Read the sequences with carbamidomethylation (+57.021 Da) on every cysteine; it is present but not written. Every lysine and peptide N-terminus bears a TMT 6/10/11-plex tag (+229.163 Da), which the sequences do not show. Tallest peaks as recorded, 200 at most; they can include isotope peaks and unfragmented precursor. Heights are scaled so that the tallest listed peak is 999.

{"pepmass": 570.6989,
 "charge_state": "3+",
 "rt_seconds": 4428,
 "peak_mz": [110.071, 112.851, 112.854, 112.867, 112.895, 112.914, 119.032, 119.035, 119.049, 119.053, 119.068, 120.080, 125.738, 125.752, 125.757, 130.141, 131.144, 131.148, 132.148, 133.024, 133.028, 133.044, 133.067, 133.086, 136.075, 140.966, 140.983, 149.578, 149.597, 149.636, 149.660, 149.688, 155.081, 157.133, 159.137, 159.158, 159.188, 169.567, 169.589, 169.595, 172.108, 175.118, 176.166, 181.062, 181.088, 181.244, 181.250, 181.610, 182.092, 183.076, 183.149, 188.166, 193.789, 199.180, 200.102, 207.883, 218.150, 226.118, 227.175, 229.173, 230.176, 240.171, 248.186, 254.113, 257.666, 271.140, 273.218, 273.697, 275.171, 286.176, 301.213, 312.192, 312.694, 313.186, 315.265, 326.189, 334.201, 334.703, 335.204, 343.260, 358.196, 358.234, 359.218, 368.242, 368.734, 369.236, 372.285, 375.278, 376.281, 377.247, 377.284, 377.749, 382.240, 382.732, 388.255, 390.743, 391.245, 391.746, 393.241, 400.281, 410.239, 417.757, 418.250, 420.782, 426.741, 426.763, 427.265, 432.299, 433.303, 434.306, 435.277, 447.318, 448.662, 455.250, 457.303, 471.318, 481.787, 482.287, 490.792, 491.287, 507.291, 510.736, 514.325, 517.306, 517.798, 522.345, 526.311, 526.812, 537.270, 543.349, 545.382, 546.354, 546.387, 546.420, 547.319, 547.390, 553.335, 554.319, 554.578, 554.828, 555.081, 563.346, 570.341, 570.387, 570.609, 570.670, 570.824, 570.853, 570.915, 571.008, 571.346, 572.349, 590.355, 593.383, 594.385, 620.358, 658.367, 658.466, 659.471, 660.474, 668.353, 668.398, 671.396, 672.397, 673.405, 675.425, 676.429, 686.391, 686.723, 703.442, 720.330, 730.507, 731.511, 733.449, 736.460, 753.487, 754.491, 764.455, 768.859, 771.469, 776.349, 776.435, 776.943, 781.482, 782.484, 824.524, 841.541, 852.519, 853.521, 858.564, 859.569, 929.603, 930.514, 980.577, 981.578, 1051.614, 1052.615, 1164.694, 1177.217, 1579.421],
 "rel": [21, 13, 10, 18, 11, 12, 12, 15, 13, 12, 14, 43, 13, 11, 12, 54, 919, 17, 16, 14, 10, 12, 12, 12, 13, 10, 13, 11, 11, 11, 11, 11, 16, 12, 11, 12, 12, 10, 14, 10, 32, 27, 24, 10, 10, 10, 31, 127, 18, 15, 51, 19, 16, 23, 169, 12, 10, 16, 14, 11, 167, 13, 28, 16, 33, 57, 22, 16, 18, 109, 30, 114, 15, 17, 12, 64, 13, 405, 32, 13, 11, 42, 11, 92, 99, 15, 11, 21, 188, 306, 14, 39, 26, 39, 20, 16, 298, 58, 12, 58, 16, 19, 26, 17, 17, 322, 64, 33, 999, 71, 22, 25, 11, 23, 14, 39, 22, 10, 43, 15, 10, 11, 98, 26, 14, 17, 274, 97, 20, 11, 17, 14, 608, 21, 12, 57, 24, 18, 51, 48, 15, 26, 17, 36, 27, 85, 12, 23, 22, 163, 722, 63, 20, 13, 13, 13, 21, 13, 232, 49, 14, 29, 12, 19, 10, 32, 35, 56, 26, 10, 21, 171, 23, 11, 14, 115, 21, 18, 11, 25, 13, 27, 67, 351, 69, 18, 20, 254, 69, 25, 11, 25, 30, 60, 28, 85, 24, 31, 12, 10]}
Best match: AVNGPIAQALIGK
Confidence in the match: 99%
Other possibilities: none
Mods: only the fixed ones
Mass error: +8.4 ppm
Explained intensity: 46%
Species: Escherichia coli
Precursor neutral mass: 1709.075 Da
Order taken from the database: G4-P5
Peak assignments: y2 = 433.303, tag reporter = 131.144, y3 = 546.387, b6 = 781.482, b7 = 852.519, y4 = 659.471, y1 = 376.281, y5 = 730.507, AQ internal = 200.102, a6 = 753.487, b3 = 514.325, b9 = 1051.614, y2 isotope = 434.306, b6 isotope = 782.484, b7 isotope = 853.521, b8 = 980.577, b2 = 400.281, VNG internal = 271.140, y3 isotope = 547.390, tag reporter = 130.141, y4 isotope = 660.474, AQ-CO internal = 172.108, b10 = 1164.694, b1 = 301.213, b5 = 668.398, b8 isotope = 981.578, y7 = 929.603, y6 = 858.564, b9 isotope = 1052.615, b4-H2O = 553.335, LI-CO internal = 199.180, y5 isotope = 731.511, a1 = 273.218, a6 isotope = 754.491, y6-NH3 = 841.541, b4-NH3 = 554.319, b6-NH3 = 764.455, a7 = 824.524, tag reporter = 131.148, GP internal = 155.081, y3++ = 273.697, tag reporter isotope = 132.148, y1 isotope = 377.284, LI internal = 227.175, y6 isotope = 859.569, a2 = 372.285

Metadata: Sample: Escherichia coli. Experimental condition: strain: DH5-alpha; material: cell lysate digest; medium: LB broth. Protease for the digest: trypsin. Acquired on Orbitrap Fusion with HCD.